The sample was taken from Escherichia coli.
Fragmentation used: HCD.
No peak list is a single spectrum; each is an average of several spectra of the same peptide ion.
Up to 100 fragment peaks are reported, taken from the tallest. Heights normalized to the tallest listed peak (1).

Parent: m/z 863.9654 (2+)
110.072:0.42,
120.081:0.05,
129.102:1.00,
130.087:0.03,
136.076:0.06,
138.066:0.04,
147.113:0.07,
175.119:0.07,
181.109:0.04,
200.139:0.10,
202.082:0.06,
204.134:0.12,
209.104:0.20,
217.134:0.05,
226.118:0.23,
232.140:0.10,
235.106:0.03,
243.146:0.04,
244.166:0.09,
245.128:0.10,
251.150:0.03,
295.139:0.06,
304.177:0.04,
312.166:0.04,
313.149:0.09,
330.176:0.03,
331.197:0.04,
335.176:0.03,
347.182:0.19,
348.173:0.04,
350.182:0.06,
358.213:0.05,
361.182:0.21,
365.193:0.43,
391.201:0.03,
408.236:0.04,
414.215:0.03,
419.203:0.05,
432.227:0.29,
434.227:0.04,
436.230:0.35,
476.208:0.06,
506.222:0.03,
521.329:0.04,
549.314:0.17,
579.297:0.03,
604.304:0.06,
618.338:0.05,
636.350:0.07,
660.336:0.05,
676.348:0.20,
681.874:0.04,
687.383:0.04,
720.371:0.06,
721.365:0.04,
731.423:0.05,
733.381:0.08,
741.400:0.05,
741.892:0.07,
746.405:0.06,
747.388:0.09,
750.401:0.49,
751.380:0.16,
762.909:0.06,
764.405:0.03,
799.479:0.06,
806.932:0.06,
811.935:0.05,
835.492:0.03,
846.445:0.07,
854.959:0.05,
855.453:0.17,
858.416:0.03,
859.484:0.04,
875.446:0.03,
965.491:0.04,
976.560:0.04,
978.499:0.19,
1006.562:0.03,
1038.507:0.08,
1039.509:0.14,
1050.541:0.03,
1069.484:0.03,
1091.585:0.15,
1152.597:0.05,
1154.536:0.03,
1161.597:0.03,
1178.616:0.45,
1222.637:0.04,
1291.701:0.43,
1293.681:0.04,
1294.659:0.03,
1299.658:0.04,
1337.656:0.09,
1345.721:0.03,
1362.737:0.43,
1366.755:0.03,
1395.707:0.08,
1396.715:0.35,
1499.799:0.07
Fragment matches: y(13)++ (750.401) | y(10) (1178.616) | b(3) (365.193) | y(12) (1362.737) | y(11) (1291.701) | imm(H) (110.072) | b(4) (436.230) | y(3) (361.182) | internal HA (209.104) | b(3)-H2O (347.182) | y(8) (978.499) | precursor-NH3++ (855.453) | b(5) (549.314) | y(6) (751.380) | y(9) (1091.585) | a(2) (200.139) | y(2) (232.140) | b(6) (636.350) | y(13) (1499.799) | b(8)-NH3 (846.445) | y(13)-NH3++ (741.892) | y(1) (175.119) | y(5) (604.304) | y(4) (476.208) | b(4)-NH3 (419.203) | b(6)-H2O (618.338) | precursor-H2O++ (854.959) | imm(F) (120.081) | b(7)-H2O (731.423) | y(13)-H2O++ (741.400) | a(4) (408.236) | b(9) (976.560) | internal HA-CO (181.109) | y(12)++ (681.874) | b(12) (1366.755) | internal FKD (391.201) | y(10)-NH3 (1161.597) | internal LH (251.150) | y(12)-NH3 (1345.721)
Candidate peptides:
1. NLHALSLNIFKDEGR	confident
Mods: none
Elemental formula: C76H123N23O23
Cleavages seen: 12 of 14
From protein: L-carnitine CoA-transferase (caiB, P31572)
Position in protein: 65-79
Residues the ladder does not order: N1-L2, N8-I9